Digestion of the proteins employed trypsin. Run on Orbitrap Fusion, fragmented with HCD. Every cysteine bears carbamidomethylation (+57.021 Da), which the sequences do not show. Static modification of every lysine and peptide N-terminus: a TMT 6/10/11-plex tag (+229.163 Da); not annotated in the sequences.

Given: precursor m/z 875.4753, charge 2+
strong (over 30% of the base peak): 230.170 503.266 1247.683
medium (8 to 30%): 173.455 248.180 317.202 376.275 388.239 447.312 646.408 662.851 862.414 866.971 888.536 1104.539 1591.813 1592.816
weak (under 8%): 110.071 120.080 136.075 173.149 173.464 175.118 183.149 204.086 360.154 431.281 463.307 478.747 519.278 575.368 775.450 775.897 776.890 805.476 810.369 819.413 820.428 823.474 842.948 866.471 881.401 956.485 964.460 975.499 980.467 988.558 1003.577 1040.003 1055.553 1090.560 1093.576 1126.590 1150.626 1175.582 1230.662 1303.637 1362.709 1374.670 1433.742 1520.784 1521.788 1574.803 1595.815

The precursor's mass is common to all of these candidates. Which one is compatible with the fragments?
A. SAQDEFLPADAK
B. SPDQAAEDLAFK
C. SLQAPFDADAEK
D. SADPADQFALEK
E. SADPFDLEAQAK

Answer: E
b and y ions that find a matching peak: 8 for A, 4 for B, 4 for C, 9 for D and 19 for E.

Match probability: 0.99
Assignments: {"120.080": "imm(F)", "230.170": "cleaved tag", "317.202": "b1", "360.154": "int(DPF)", "376.275": "y1", "388.239": "b2", "447.312": "y2", "503.266": "b3", "575.368": "y3", "646.408": "y4", "775.450": "y5", "862.414": "b6", "866.471": "precursor-H2O²⁺", "866.971": "precursor-H2O²⁺ isotope", "888.536": "y6", "975.499": "b7", "1104.539": "b8", "1150.626": "y8", "1175.582": "b9", "1230.662": "y9-NH3", "1247.683": "y9", "1303.637": "b10", "1362.709": "y10", "1374.670": "b11", "1433.742": "y11"}